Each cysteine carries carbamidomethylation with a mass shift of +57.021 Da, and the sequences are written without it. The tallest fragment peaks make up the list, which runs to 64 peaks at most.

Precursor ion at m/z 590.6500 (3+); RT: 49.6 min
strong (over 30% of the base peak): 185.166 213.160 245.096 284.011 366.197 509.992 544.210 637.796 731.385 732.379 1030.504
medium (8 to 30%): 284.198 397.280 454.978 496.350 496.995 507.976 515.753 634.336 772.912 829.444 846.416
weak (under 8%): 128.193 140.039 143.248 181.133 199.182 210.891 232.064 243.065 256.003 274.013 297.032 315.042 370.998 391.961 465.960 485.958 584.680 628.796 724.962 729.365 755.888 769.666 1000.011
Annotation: 634.336 (y5) | 731.385 (y6 +P) | 366.197 (y6 2+) | 846.416 (y7 +D) | 1030.504 (y9 +PS) | 515.753 (y9 2+) | 637.796 (y11 2+ +PM(ox)) | 213.160 (b2 +LV) | 284.198 (b3 +A) | 397.280 (b4 +L) | 496.350 (b5 +V) | 628.796 (y11-H2O 2+) | 185.166 (a2) | 245.096 (internal-PM(ox)) | 544.210 (internal-PM(ox)PSD)
Candidate: LVALVPM(ox)PSDPPFNTR
Match confidence: very high
Close rivals: none in contention
Chemical formula: C80H128N20O23S; Calculated monoisotopic mass: 1768.9182 Da; Error: +5.6 ppm; From protein: Grainyhead-like protein 2 homolog (GRHL2, Q6ISB3); Protein's organism: Homo sapiens; Stretches of unproven order: L1-V2, P6-M7, P8-S9, P12-R16

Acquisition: The sample was obtained from Homo sapiens. Digestion of the proteins employed trypsin. The method of fragmentation was HCD.